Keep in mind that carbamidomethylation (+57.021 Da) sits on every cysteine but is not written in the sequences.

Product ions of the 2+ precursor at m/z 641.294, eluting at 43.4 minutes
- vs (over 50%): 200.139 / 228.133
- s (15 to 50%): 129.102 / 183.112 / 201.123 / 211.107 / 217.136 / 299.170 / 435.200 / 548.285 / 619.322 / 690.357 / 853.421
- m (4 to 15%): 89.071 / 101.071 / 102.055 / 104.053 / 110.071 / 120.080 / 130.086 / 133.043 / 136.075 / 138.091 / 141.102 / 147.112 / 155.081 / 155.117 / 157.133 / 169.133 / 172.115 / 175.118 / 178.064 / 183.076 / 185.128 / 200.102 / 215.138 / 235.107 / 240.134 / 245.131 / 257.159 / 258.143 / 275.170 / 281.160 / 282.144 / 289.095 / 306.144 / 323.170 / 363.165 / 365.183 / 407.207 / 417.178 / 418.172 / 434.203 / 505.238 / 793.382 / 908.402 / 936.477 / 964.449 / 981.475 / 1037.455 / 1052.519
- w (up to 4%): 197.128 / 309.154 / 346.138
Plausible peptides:
* MIEDGTLDTMR	90%
Matched intensity: 12%; Backbone bonds with an ion: 5 of 10; Protein: Xylose isomerase (PANT1444_LOCUS14237, A0A7S0HR57); Protein positions: 147-157; Taxon: Phaeocystis antarctica; Neutral mass: 1280.573 Da; Residues the ladder does not order: M1-I2, G5-D8, T9-M10
Peaks accounted for: {"a2": 217.136, "y9": 1037.455, "y1": 175.118, "y7": 793.382, "imm(M)": 104.053, "imm(E)": 102.055, "y3": 407.207, "y8": 908.402, "b2": 245.131, "y5-18^2": 309.154}
Probably mixed in: NLAQYAAICQK, 2+, precursor 640.33. Ions: y1 147.112, b2 228.133, y2 275.170, b3 299.170, y3 435.200, y4 548.285, y5 619.322, y6 690.357, y7 853.421, y8 981.475, y9 1052.519

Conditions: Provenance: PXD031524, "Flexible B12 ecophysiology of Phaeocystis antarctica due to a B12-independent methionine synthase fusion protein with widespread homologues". Sample origin: Phaeocystis antarctica. Digestion: trypsin. Mass spectrometer: Q Exactive.